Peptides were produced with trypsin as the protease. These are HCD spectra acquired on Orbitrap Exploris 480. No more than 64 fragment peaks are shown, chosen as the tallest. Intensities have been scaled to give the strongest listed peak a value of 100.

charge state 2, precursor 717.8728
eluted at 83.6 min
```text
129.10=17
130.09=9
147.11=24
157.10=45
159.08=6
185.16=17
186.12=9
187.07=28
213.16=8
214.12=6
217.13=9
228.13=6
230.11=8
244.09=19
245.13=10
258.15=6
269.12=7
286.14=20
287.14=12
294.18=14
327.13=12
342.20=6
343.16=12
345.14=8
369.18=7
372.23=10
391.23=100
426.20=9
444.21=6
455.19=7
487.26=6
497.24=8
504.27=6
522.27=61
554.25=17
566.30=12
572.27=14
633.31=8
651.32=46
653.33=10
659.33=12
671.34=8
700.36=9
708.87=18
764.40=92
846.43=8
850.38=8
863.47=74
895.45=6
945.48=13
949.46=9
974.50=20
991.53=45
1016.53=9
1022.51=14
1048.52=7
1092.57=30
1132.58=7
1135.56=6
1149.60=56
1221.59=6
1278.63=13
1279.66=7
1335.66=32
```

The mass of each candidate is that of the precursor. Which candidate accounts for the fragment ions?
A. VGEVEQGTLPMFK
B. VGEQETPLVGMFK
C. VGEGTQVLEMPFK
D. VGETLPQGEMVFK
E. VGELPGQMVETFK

Best fit: C
The b and y ions that match come to 8 for A, 7 for B, 18 for C, 8 for D and 7 for E.

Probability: 0.99
Fragment ions:
391.23,y_3
764.40,y_6
863.47,y_7
522.27,y_4
1149.60,y_10
651.32,y_5
991.53,y_8
157.10,b_2
1335.66,y_12
1092.57,y_9
187.07,internal-GE
147.11,y_1
286.14,b_3
974.50,y_8-NH3
244.09,internal-GEG
708.87,parent-H2O++
554.25,b_6-H2O
185.16,internal-VL-CO
129.10,a_2
294.18,y_2
572.27,b_6
1278.63,y_11
343.16,b_4
566.30,y_10-H2O++
287.14,internal-GTQ
659.33,y_12-H2O++
653.33,b_7-H2O
245.13,internal-PF
426.20,b_5-H2O
217.13,internal-PF-CO
130.09,y_1-NH3
230.11,internal-TQ
671.34,b_7
345.14,internal-GEGT
633.31,y_5-H2O
213.16,internal-VL
1132.58,y_10-NH3
269.12,internal-GTQ-H2O
895.45,b_9-H2O
159.08,internal-GT
444.21,b_5
228.13,internal-QV
258.15,a_3
342.20,internal-VLE
487.26,y_8-H2O++